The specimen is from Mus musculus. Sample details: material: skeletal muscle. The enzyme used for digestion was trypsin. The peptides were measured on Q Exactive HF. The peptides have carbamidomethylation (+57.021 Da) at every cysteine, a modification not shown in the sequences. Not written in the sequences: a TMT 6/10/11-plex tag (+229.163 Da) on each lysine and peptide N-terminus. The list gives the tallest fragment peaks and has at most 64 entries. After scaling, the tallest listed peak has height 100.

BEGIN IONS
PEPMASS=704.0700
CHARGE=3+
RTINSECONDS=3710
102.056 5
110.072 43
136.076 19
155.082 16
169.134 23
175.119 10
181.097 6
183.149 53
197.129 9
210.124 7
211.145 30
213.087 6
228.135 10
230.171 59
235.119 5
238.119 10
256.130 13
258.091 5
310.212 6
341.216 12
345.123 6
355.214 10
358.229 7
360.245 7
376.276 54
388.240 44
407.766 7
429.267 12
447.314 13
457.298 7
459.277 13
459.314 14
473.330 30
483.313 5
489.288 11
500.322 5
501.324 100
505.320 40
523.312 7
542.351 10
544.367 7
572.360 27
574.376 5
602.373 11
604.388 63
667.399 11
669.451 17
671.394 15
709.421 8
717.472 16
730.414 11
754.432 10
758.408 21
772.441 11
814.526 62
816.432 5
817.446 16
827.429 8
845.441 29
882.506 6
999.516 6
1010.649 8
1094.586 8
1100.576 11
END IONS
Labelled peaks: 376.276 is y1 +K, 505.320 is y2 +E, 604.388 is y3 +V, 717.472 is y4 +I, 814.526 is y5 +P, 407.766 is y5++, 457.298 is y6++ +V, 1010.649 is y7 +P, 388.240 is b2 +GT, 501.324 is b3 +I, 758.408 is b5 +PC, 845.441 is b6 +S, 999.516 is b8 +PG, 483.313 is b3-H2O, 827.429 is b6-H2O, 360.245 is a2, 473.330 is a3, 730.414 is a5, 817.446 is a6, 155.082 is internal PG, 169.134 is internal PV-CO, 183.149 is internal IP-CO, 197.129 is internal PV, 211.145 is internal IP, 238.119 is internal PGT-H2O, 256.130 is internal PGT, 258.091 is internal PC, 310.212 is internal VPI, 345.123 is internal PCS, 102.056 is imm. E, 230.171 is cleaved tag
ID: GTIPCSPGTPVPIVEK 0.90
Modifications: only the fixed ones | Chemical formula: C89[13C]8H162N20[15N]2O27S | Precursor mass error: -1.3 ppm | Intensity explained: 67% | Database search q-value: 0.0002 | From protein: Xin actin-binding repeat-containing protein 2 (Xirp2, Q4U4S6) | Residues: 2935-2950 | Taxon: Mus musculus | Residues the ladder does not order: G1-T2, P4-C5, P7-G8